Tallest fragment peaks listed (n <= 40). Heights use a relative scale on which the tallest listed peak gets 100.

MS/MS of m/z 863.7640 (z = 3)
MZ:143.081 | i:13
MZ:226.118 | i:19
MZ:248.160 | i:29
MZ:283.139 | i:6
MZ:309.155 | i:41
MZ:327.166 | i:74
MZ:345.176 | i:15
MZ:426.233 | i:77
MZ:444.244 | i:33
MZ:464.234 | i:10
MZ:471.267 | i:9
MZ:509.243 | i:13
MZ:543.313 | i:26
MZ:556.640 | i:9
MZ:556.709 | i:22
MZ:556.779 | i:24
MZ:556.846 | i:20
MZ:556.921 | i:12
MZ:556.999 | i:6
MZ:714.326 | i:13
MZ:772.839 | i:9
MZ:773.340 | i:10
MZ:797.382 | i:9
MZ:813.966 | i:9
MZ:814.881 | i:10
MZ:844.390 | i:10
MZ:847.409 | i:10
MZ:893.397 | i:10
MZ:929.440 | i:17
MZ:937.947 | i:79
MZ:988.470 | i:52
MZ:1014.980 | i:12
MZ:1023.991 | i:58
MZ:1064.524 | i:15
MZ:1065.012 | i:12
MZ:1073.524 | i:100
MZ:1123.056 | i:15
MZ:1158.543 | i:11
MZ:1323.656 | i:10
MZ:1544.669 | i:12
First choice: (carb)-VTTVVATPGQGPDRPQEVSYTDTK
Probability correct: 90%
Mods: carbamylation on the N-terminus
Theoretical neutral mass: 2588.2718 Da
Error: -0.6 ppm
Backbone bonds with an ion: 10 of 23
Species: Homo sapiens
Neutral mass: 2588.270 Da
Stretches of unproven order: P8-D13, R14-V18, S19-Y20, T21-D22, T23-K24
Fragment assignments: y20++ at 1073.524 | y17++ at 937.947 | b4-H2O at 426.233 | b3-H2O at 327.166 | y19++ at 1023.991 | y18++ at 988.470 | b4 at 444.244 | y2 at 248.160 | b5 at 543.313 | b2-H2O at 226.118 | y17-NH3++ at 929.440 | y20-H2O++ at 1064.524 | y21++ at 1123.056 | b3 at 345.176 | b1 at 143.081 | y6 at 714.326 | y19-H2O++ at 1014.980 | y20-NH3++ at 1065.012 | y11 at 1323.656 | y4 at 464.234 | int(PGQ) at 283.139

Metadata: Sample origin: Homo sapiens. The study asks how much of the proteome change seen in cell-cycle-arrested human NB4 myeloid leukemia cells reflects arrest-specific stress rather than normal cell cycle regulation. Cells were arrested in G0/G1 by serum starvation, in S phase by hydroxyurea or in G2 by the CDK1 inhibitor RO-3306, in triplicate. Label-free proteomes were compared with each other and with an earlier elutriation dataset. Sample details: strain: NB4; material: cells; medium: RPMI-1640; method: label-free nanoLC-MS/MS, Q Exactive, Top10 HCD. The protease here was trypsin. Peptides were fragmented with HCD.